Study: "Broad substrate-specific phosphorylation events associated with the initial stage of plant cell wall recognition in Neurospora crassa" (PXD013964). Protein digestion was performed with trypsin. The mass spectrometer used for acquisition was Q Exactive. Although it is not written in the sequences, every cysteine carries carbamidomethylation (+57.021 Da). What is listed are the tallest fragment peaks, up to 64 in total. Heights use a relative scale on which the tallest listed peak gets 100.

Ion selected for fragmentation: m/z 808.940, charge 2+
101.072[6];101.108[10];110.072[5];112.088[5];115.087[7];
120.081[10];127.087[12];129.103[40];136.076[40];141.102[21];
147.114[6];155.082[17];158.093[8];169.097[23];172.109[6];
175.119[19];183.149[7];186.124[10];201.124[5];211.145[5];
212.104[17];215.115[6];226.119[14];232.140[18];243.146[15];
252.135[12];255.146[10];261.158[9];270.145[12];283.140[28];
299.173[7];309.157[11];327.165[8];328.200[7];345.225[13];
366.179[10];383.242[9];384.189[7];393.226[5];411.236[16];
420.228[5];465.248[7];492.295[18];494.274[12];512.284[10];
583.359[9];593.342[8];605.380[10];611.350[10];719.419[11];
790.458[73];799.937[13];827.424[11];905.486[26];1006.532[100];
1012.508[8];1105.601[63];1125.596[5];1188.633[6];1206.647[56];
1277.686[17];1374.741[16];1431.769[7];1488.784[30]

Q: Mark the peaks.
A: [(101.108, "a_1"), (112.088, "immonium R-NH3"), (120.081, "immonium F"), (127.087, "internal-GP-CO"), (155.082, "internal-GP"), (158.093, "y_1-NH3"), (169.097, "b_2-NH3"), (175.119, "y_1"), (186.124, "b_2"), (201.124, "internal-TV"), (212.104, "internal-GGP"), (215.115, "y_2-NH3"), (226.119, "b_3-NH3"), (232.140, "y_2"), (243.146, "b_3"), (252.135, "internal-PAT-H2O"), (261.158, "internal-LF"), (270.145, "internal-PAT"), (283.140, "internal-GGPA"), (299.173, "internal-ANL"), (327.165, "internal-GPAT"), (328.200, "y_3-NH3"), (345.225, "y_3"), (383.242, "a_5"), (393.226, "b_5-H2O"), (411.236, "b_5"), (492.295, "y_4"), (494.274, "b_6-H2O"), (512.284, "b_6"), (583.359, "a_7"), (593.342, "b_7-H2O"), (605.380, "y_5"), (611.350, "b_7"), (719.419, "y_6"), (790.458, "y_7"), (799.937, "parent-H2O++"), (827.424, "b_9"), (905.486, "y_8"), (1006.532, "y_9"), (1012.508, "b_11"), (1105.601, "y_10"), (1125.596, "b_12"), (1188.633, "y_11-H2O"), (1206.647, "y_11"), (1277.686, "y_12"), (1374.741, "y_13"), (1431.769, "y_14"), (1488.784, "y_15")]

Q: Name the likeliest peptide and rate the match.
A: KGGPATVTDANLFLGR
Estimated confidence: 99%

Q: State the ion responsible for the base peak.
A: m/z 1006.532 is due to y_9, that is, the last 9 residues (TDANLFLGR), charge 1+.

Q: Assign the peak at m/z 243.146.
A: The ion b_3 accounts for m/z 243.146: the first 3 residues (KGG), charge 1+.